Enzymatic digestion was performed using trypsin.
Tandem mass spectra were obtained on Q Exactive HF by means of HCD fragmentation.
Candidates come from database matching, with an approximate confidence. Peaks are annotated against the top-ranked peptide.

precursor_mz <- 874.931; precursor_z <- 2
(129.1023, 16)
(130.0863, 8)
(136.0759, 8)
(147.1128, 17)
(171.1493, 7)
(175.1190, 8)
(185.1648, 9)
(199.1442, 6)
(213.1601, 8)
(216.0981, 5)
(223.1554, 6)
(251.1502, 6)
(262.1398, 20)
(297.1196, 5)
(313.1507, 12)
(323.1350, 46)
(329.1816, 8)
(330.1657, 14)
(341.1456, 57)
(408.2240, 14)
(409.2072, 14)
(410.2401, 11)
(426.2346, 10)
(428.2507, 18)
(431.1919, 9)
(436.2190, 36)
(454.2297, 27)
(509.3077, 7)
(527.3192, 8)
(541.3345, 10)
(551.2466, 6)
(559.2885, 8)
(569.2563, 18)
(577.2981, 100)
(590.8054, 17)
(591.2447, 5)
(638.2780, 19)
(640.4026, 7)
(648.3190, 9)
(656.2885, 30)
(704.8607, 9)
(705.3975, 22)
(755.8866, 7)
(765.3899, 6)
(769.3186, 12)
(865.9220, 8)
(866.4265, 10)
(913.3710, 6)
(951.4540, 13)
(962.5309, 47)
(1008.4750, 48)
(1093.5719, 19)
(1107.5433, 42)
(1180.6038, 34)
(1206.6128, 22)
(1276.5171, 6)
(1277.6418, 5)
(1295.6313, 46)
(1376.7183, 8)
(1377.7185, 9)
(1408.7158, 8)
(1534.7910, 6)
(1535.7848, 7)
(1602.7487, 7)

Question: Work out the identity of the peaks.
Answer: 147.1128: y1 +K | 262.1398: y2 +D | 409.2072: y3 +F | 577.2981: y5 +PA | 705.3975: y6 +K | 962.5309: y9 +SGL | 1093.5719: y10 +M | 1180.6038: y11 +S | 590.8054: y11^2 | 1295.6313: y12 +D | 648.3190: y12^2 | 1408.7158: y13 +L | 704.8607: y13^2 | 341.1456: b4 | 454.2297: b5 +L | 569.2563: b6 +D | 656.2885: b7 +S | 1602.7487: b16 | 129.1023: y1-H2O | 130.0863: y1-NH3 | 559.2885: y5-H2O | 323.1350: b4-H2O | 436.2190: b5-H2O | 551.2466: b6-H2O | 638.2780: b7-H2O | 769.3186: b8-H2O | 913.3710: b10-H2O | 313.1507: a4 | 426.2346: a5 | 865.9220: precursor-H2O^2 | 330.1657: TLD internal | 431.1919: PAFD internal | 866.4265: precursor-H2O^2 M+1

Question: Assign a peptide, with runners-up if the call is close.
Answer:
#1 (-17.03)-QGATLDSMSGLKPAFDK | secure
Looks chimeric with: VISAGLVVGGEYGEGALR (2+, m/z 873.97): 175.1190: y1 | 213.1601: b2 | 428.2507: b5 | 541.3345: b6 | 640.4026: b7 | 765.3899: y7 | 951.4540: y9 | 1008.4750: y10 | 1107.5433: y11 | 1206.6128: y12 | 1376.7183: y14 | 1534.7910: y16